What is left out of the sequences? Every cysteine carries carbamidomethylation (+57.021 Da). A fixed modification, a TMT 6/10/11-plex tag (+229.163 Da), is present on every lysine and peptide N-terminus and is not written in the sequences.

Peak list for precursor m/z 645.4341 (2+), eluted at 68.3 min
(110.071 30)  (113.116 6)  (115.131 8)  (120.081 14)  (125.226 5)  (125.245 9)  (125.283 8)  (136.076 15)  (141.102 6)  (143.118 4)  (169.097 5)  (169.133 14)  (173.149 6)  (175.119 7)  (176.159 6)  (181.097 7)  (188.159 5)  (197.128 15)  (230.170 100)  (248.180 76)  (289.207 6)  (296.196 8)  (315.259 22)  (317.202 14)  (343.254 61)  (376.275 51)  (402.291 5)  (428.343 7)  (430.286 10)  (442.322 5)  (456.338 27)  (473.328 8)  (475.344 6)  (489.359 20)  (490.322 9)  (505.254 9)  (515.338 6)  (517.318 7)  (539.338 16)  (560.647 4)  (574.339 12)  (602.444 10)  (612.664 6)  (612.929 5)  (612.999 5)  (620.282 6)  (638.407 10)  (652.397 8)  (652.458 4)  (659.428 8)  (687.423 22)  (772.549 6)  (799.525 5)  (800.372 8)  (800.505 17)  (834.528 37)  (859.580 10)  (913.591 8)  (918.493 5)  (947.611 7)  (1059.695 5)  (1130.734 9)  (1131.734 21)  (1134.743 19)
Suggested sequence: SLSGLILK isolated at M+1
Reliability: probable, 90%
Molecular formula: C54[13C]8H111N11[15N]2O15
Theoretical neutral mass: 1287.8532 Da
Intensity explained: 34%
Neutral mass: 1288.854 Da (M+1 peak)
Matched peaks:
cleaved tag 230.170
a1 289.207
b1 317.202
y1 376.275
a2 402.291
b2 430.286
y2 489.359
b3 517.318
b4 574.339
y3 602.444
a5 659.428
b5 687.423
y5 772.549
b6 800.505
y6 859.580
b7 913.591
Another precursor seems to contribute: LIPVVYK (2+), giving b2 456.338, y2 539.338, y3 638.407, b4 652.458, y5 834.528, y6 947.611

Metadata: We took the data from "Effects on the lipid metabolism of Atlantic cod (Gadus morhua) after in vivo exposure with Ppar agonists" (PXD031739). The sample was sourced from Gadus morhua. Sample details: material: liver. Digested with trypsin. The instrument was Q Exactive, and the fragmentation method was HCD.